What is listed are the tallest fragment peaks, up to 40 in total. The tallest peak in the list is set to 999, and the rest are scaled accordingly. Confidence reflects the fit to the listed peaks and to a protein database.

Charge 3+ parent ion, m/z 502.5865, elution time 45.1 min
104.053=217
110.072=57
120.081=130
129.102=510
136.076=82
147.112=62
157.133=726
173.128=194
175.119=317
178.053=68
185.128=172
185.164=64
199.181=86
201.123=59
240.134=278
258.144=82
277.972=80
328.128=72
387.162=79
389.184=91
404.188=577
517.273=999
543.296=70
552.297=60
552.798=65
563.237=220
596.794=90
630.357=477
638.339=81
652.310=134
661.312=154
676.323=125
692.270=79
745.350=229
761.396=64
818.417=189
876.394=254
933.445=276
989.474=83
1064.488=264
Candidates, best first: {"AIEKMN[Deamidated]GMLLNDR": "99%"}
Modified residues: deamidation on N6
Formula: C62H108N18O21S2
Precursor error: -0.1 ppm
Explained intensity: 73%
Observed mass: 1504.738 Da
Order taken from the database: A1-I2, N11-D12
Annotated peaks:
104.053=217 imm. M
110.072=57 none
120.081=130 none
129.102=510 none
136.076=82 none
147.112=62 none
157.133=726 a2
173.128=194 none
175.119=317 y1
178.053=68 none
185.128=172 b2
185.164=64 none
199.181=86 none
201.123=59 none
240.134=278 EK-H2O internal
258.144=82 EK internal
277.972=80 none
328.128=72 none
387.162=79 y3-NH3
389.184=91 EKM internal
404.188=577 y3
517.273=999 y4
543.296=70 none
552.297=60 none
552.798=65 none
563.237=220 none
596.794=90 y10^2+
630.357=477 y5
638.339=81 none
652.310=134 y11-H2O^2+
661.312=154 y11^2+
676.323=125 none
692.270=79 none
745.350=229 b7
761.396=64 y6
818.417=189 y7
876.394=254 b8
933.445=276 y8
989.474=83 b9
1064.488=264 y9

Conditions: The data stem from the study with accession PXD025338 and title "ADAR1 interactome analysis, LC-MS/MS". Derived from Homo sapiens. The sample: strain: HEK-293T; material: cells. The proteins underwent trypsin digestion. Acquisition: HCD on Q Exactive.